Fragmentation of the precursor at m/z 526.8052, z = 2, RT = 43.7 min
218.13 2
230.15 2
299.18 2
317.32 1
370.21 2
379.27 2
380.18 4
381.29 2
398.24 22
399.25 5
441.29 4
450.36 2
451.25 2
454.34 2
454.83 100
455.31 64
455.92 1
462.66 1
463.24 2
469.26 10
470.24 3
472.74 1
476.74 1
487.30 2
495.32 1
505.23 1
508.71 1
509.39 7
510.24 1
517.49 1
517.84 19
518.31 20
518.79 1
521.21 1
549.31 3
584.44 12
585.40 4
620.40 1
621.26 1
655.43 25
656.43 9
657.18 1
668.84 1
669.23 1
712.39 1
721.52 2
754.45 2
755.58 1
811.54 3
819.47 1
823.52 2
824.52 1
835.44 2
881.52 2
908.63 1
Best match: GSPGVAPGLVAK
Confidence: near certain, 99%
Competing matches: none
Elemental formula: C47H81N13O14; Monoisotopic mass: 1051.6026 Da; Mass error: -6.4 ppm; Backbone bonds with an ion: 5 of 11; Protein match: nicotinamidase (AB1Y20_003226, A0AB34JDP5); Species: Prymnesium parvum; Observed mass: 1051.596 Da
Interpreted peaks:
299.18 → b4+
380.18 → b5-H2O+
398.24 → b5+
399.25 → b5+ isotope
441.29 → a6+
454.83 → y10++
469.26 → b6+
517.84 → precursor-H2O++
549.31 → b7-NH3+
584.44 → y6+
585.40 → y6+ isotope
655.43 → y7+
656.43 → y7+ isotope
754.45 → y8+
755.58 → y8+ isotope
811.54 → y9+

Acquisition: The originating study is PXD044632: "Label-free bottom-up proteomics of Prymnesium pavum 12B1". Organism: Prymnesium parvum. Sample details: strain: 12B1; material: lyophilized cell pellet; extract: tryptic peptides (urea/SDS lysate). Digestion was done with trypsin. Which instrument and fragmentation? Orbitrap Fusion and CID. Expect fragment mass errors of up to 0.5 m/z.